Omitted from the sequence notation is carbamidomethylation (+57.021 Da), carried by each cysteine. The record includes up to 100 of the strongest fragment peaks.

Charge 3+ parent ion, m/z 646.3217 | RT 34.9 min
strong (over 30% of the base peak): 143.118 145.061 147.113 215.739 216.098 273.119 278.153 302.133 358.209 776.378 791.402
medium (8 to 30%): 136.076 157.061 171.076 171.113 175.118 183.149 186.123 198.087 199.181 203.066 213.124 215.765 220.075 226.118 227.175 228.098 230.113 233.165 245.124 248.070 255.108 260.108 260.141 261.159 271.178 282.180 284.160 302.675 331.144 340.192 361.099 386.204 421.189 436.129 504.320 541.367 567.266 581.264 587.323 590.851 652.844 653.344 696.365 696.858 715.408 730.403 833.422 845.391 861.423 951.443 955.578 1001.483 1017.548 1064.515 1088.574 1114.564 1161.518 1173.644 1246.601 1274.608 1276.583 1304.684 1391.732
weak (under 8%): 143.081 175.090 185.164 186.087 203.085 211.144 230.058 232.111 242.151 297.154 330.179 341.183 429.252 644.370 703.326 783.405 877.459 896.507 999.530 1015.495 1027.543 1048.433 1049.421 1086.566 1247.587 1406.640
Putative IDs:
- SGAGICSMGVMRPELIMK (confident, 99%)
Chemical formula: C80H141N23O24S4 | Calculated mass: 1935.9403 Da | Precursor mass error: +1.5 ppm | Intensity explained: 43% | Cleavages seen: 11 of 17 | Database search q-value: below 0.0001 | Protein match: V-type proton ATPase proteolipid subunit (EmuJ_001052800, A0A068YKX8) | Location: 34-51 | Species: Echinococcus multilocularis
Marked peaks:
mz,ion
145.061,b2
147.113,y1
186.087,GAG internal
198.087,b3-H2O
216.098,b3
242.151,AGI internal
245.124,a4
255.108,b4-H2O
260.141,y2-H2O
273.119,b4
278.153,y2
331.144,GIC internal
358.209,a5
386.204,b5
436.129,CSMG internal
504.320,y4
587.323,y10++
652.844,y11++
653.344,y11++ isotope
696.365,y12++
776.378,y13++
861.423,y15++
999.530,y8-H2O
1017.548,y8
1173.644,y10
1304.684,y11
1391.732,y12

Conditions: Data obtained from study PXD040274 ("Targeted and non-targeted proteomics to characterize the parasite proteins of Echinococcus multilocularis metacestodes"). Sample source (organism): Echinococcus multilocularis. Sample details: material: metacestode vesicle tissue; method: nanoLC C18, Q Exactive, data-dependent label-free. Digestion protease: trypsin. Peptide fragmentation: HCD.